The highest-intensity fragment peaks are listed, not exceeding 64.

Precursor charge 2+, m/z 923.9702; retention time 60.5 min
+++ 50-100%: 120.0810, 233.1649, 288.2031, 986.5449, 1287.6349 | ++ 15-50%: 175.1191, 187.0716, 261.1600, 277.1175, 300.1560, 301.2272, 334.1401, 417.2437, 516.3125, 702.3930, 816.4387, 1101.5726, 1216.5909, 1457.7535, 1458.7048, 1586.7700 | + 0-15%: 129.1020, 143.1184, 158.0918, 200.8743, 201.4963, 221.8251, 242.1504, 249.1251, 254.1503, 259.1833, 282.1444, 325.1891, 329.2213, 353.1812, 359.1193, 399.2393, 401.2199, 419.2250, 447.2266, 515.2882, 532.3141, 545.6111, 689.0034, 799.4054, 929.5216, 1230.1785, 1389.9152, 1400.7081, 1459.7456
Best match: LFEGLADDGINWVEIR 99%
Precursor mass error: -0.1 ppm
Cleavages seen: 14 of 15
Observed mass: 1845.926 Da
Order taken from the database: L1-F2
Annotation: {"175.1191": "y1", "288.2031": "y2", "417.2437": "y3", "516.3125": "y4", "702.3930": "y5", "816.4387": "y6", "929.5216": "y7", "986.5449": "y8", "1101.5726": "y9", "1216.5909": "y10", "1287.6349": "y11", "1400.7081": "y12", "1457.7535": "y13", "1586.7700": "y14", "261.1600": "b2", "447.2266": "b4", "158.0918": "y1-NH3", "399.2393": "y3-H2O", "799.4054": "y6-NH3", "233.1649": "a2", "187.0716": "int. EG", "242.1504": "int. GLA", "249.1251": "int. FE-CO", "277.1175": "int. FE", "282.1444": "int. EGL-H2O", "300.1560": "int. EGL", "334.1401": "int. FEG", "359.1193": "int. ADDG", "120.0810": "F immonium"}

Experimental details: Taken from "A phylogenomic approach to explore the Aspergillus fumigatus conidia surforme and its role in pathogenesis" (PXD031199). Recorded for this sample: material: conidial surface peptides (trypsin shaving); medium: potato dextrose agar. The proteins had been digested by trypsin. Recorded on Q Exactive HF.